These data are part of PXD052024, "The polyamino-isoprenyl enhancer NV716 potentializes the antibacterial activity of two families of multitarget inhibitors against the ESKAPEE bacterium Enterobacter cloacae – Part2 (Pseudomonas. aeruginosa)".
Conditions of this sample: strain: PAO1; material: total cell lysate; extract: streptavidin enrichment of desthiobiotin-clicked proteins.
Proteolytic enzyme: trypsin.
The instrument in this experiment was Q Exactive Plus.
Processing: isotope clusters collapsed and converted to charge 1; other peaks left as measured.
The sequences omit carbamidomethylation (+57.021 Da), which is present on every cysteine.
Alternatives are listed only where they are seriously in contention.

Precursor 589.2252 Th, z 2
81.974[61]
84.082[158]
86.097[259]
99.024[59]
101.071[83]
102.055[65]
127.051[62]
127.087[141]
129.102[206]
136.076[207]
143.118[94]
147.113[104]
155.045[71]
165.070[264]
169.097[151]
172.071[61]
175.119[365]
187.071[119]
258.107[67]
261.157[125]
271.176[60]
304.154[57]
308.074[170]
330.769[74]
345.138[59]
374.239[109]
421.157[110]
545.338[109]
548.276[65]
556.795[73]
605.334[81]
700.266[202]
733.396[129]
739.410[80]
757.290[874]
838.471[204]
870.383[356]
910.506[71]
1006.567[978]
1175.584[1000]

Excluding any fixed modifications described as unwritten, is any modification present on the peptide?
Yes: oxidation on M1.

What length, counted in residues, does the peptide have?
Its length is 9 residues.

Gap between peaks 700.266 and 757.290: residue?
The two peaks differ by 57.024; this matches glycine (G), residue mass 57.021.

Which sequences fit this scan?
1) M(+15.99)CIGYCSDR (99%)

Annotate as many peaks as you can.
imm(L/I)	86.097
imm(Y)	136.076
y1	175.119
b2	308.074
b3	421.157
y5	700.266
y6	757.290
y7	870.383

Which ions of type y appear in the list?
y1, y5, y6 and y7.

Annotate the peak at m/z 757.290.
mz=757.290; ion=y6; description=the last 6 residues (GYCSDR), charge 1+